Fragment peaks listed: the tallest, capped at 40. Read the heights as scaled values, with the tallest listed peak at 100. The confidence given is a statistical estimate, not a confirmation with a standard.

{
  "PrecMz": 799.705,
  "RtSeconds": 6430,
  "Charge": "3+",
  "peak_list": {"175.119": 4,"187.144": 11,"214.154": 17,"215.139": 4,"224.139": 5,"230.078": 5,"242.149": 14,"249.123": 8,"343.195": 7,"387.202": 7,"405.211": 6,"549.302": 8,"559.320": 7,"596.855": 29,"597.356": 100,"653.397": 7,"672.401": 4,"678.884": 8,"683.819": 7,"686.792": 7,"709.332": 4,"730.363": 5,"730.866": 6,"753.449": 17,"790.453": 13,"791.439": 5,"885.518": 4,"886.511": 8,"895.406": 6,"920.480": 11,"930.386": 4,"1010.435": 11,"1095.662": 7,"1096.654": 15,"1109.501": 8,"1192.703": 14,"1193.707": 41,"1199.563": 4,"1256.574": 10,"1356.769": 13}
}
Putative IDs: unassigned

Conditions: Species sampled: Cricetulus griseus. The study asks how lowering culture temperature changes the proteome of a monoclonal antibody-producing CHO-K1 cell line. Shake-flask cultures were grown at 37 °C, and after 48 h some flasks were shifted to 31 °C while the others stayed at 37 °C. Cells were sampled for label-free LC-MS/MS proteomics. Cells were lysed in RIPA buffer with sonication, then digested with trypsin by semi-automated SP3. Peptides were separated by nano C18 reversed-phase LC with a 150 min gradient and analysed by Orbitrap DDA (top 20 HCD) in positive mode. Recorded for this sample: strain: CHO-K1 (monoclonal antibody producing); material: cells; medium: SFM-II; treatment: temperature shift to 31 °C. The peptides result from digestion with trypsin. Instrument: Orbitrap Eclipse; fragmentation: HCD.